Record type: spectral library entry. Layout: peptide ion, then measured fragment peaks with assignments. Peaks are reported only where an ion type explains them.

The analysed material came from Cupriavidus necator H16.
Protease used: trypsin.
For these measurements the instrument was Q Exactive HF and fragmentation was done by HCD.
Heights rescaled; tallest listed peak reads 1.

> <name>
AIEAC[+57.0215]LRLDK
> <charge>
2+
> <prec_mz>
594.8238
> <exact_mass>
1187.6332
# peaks
84.081 0.05 = imm K-NH3
86.097 0.47 = imm L/I
102.055 0.05 = imm E
129.102 0.06 = y1-H2O
130.086 0.05 = y1-NH3
147.113 0.12 = y1
157.134 1.00 = a2
185.128 0.45 = b2
201.123 0.03 = int LD-CO
229.118 0.05 = int LD
243.134 0.03 = int IE
262.140 0.05 = y2
314.171 0.13 = b3
385.207 0.03 = b4
438.242 0.07 = y7 2+
493.758 0.16 = y8-H2O 2+
502.763 0.24 = y8 2+
531.325 0.06 = y4
559.306 0.09 = y9 2+
644.409 0.07 = y5
804.440 0.16 = y6
814.423 0.03 = b7
875.477 0.32 = y7
986.510 0.07 = y8-H2O
1004.520 0.51 = y8
1042.535 0.06 = b9
Confidence in the match: near certain

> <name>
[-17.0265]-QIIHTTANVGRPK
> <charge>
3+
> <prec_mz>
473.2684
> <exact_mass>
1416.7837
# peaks
110.072 0.19 = imm H
129.102 0.05 = y1-H2O
197.129 0.15 = a2
214.130 0.07 = int GR
244.165 0.04 = y2
251.150 0.05 = int IH
278.682 0.10 = y5 2+
330.178 0.08 = b6-H2O 2+
335.703 0.06 = y6 2+
447.272 0.06 = a4
457.288 1.00 = y4
467.593 0.14 = parent-NH3 3+
475.266 0.13 = b4
531.794 0.04 = y10-H2O 2+
532.288 0.08 = y10-NH3 2+
540.799 0.07 = y10 2+
556.357 0.34 = y5
576.314 0.12 = b5
653.373 0.10 = y6-NH3
659.351 0.25 = b6-H2O
670.400 0.24 = y6
677.362 0.21 = b6
724.410 0.04 = y7-NH3
730.389 0.19 = b7-H2O
741.436 0.05 = y7
748.398 0.18 = b7
862.442 0.35 = b8
Confidence in the match: near certain

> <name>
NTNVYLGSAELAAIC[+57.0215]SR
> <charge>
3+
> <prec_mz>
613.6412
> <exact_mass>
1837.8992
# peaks
133.043 0.14 = imm C(cam)
136.076 0.19 = imm Y
157.134 0.19 = int LA-CO
173.092 0.15 = int AE-CO
175.119 0.16 = y1
185.129 0.16 = int LA
201.087 0.27 = int AE
216.098 0.31 = b2
262.151 0.09 = y2
274.122 0.10 = int IC[+57.0215]
330.141 0.08 = b3
422.181 0.37 = y3
429.210 0.22 = b4
535.266 0.54 = y4
592.272 0.11 = b5
606.303 0.89 = y5
677.340 1.00 = y6
705.358 0.09 = b6
790.424 0.33 = y7
919.466 0.18 = y8
1049.489 0.16 = b10
1134.563 0.10 = y11
Confidence in the match: near certain

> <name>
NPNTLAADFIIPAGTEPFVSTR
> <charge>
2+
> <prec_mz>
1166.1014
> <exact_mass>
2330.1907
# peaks
212.103 0.07 = b2
295.140 0.03 = int PNT-H2O
313.150 0.05 = int PNT
363.198 0.05 = y3
409.183 0.06 = b4-H2O
410.164 0.04 = b4-NH3
427.193 0.09 = b4
497.272 0.04 = int PNTLA
522.267 0.07 = b5-H2O
523.248 0.05 = b5-NH3
540.277 0.07 = b5
594.287 0.06 = b6-NH3
611.315 0.09 = b6
665.325 0.05 = b7-NH3
682.352 0.05 = b7
706.388 0.13 = y6
797.378 0.06 = b8
926.436 0.04 = b9-H2O
927.421 0.04 = b9-NH3
944.444 0.06 = b9
993.500 0.06 = y9
1039.523 0.03 = b10-H2O
1040.509 0.05 = b10-NH3
1057.530 0.07 = b10
1064.536 0.03 = y10
1144.567 0.03 = y11-NH3
1153.597 0.03 = b11-NH3
1161.590 1.00 = y11
1170.616 0.04 = b11
1274.674 0.32 = y12
1387.759 0.15 = y13
1534.827 0.14 = y14
1649.854 0.16 = y15
1720.891 0.18 = y16
1791.929 0.17 = y17
1905.016 0.06 = y18
2006.068 0.03 = y19
Confidence in the match: near certain

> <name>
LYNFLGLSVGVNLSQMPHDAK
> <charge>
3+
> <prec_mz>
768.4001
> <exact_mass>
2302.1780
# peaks
201.124 0.56 = y2-NH3
218.150 0.16 = y2
228.135 0.58 = int NL
234.124 0.31 = int NF-CO
249.160 0.85 = a2
262.119 0.19 = int NF
277.155 0.47 = b2
278.114 0.23 = int YN
327.203 0.33 = int VNL
333.176 0.16 = y3
375.203 0.26 = int NFL
391.198 0.45 = b3
425.183 0.14 = int YNF
510.273 0.22 = a4
538.266 0.16 = b4
567.288 1.00 = y5
698.328 0.25 = y6
741.873 0.14 = y14 2+
826.386 0.14 = y7
826.923 0.17 = y16 2+
913.420 0.73 = y8
1026.507 0.24 = y9
1140.547 0.59 = y10
1239.619 0.15 = y11
1296.638 0.74 = y12
1482.730 0.18 = y14
Confidence in the match: near certain

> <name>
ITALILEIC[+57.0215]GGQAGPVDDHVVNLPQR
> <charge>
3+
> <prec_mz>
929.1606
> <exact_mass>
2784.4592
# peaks
197.129 0.22 = b2-H2O
215.139 0.15 = b2
268.166 0.72 = b3-H2O
286.176 0.68 = b3
298.213 0.13 = int ALI
371.265 0.41 = a4
381.250 0.25 = b4-H2O
399.260 1.00 = b4
400.230 0.76 = y3
484.349 0.16 = a5
494.334 0.20 = b5-H2O
512.344 0.53 = b5
513.314 0.17 = y4
627.357 0.35 = y5
694.868 0.15 = y12 2+
723.379 0.37 = y13 2+
726.424 0.45 = y6
754.471 0.27 = b7
758.896 0.29 = y14 2+
825.493 0.18 = y7
851.438 0.19 = y16 2+
879.948 0.51 = y17 2+
951.452 0.23 = y18-NH3 2+
959.963 0.90 = y18 2+
962.553 0.25 = y8
1016.505 0.65 = y19 2+
1072.021 0.15 = y20-H2O 2+
1072.522 0.24 = y20-NH3 2+
1077.583 0.29 = y9
1081.026 0.56 = y20 2+
1137.569 0.91 = y21 2+
1192.607 0.26 = y10
1194.111 0.31 = y22 2+
1388.732 0.33 = y12
1445.756 0.50 = y13
1516.790 0.32 = y14
Confidence in the match: near certain